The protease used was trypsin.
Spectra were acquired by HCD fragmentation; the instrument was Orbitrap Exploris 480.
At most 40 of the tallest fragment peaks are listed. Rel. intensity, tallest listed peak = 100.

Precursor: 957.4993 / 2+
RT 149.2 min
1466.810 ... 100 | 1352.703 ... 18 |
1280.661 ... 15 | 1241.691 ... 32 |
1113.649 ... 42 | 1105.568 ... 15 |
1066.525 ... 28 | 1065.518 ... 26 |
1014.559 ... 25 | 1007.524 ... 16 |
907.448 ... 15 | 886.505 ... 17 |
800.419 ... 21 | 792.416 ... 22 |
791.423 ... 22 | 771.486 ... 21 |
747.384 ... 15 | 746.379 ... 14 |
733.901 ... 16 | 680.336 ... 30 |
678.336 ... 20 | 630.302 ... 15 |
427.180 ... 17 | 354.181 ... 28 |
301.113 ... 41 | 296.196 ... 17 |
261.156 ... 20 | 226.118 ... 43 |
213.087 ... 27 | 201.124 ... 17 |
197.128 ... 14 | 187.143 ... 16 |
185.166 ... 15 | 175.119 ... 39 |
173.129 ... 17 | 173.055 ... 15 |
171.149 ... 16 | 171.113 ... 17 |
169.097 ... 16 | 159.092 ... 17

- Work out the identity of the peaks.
  175.119 y1 +R, 771.486 y6, 886.505 y7 +D, 1014.559 y8 +Q, 1113.649 y9 +V, 1241.691 y10 +Q, 1466.810 y12 +PQ, 733.901 y12++, 173.055 b2 +GD, 301.113 b3 +Q, 159.092 immonium W

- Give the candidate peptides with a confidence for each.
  {"GDQFPQQVQDLAWLLR": 0.99}

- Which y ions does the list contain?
  y1, y6, y7, y8, y9, y10 and y12.

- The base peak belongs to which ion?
  The identity of the m/z 1466.810 peak is y12: the last 12 residues (PQQVQDLAWLLR), charge 1+.